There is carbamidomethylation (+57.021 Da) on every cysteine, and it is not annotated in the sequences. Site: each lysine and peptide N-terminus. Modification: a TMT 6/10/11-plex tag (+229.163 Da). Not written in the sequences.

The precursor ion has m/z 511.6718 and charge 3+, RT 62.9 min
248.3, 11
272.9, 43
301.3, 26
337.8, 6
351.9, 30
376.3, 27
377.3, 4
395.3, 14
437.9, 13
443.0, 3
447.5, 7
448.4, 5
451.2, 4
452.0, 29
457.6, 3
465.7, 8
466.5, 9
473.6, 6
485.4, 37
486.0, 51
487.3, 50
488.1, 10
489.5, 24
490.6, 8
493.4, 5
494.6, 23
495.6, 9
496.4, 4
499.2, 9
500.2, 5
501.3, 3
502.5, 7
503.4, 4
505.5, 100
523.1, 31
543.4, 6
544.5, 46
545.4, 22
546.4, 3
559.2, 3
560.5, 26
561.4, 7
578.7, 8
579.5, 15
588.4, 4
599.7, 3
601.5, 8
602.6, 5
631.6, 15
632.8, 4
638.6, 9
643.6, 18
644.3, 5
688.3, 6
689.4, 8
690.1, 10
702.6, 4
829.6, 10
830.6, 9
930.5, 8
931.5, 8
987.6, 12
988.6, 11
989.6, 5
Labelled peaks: 376.3 y1, 447.5 y2, 560.5 y3, 631.6 y4, 452.0 b4++, 487.3 b5++, 579.5 b7++, 543.4 y3-NH3, 377.3 y1 13C, 561.4 y3 13C
Best match: LDSKAIAK (confidence 95%)
PTMs: only the fixed ones
Molecular formula: C61[13C]12H128N13[15N]3O18
Calculated mass: 1531.9906 Da
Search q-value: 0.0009
Observed mass: 1531.994 Da

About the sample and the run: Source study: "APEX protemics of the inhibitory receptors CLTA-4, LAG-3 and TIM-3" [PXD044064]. Sample: Mus musculus. Recorded for this sample: strain: CL4 TCR transgenic BALB/c; material: CD8+ cytotoxic T cells; medium: IL-2 medium; extract: streptavidin pull-down of APEX2 biotinylated proteins. For digestion, trypsin was used. MS instrument: Orbitrap Fusion | fragmentation: CID. Expect fragment mass errors of up to 0.5 m/z.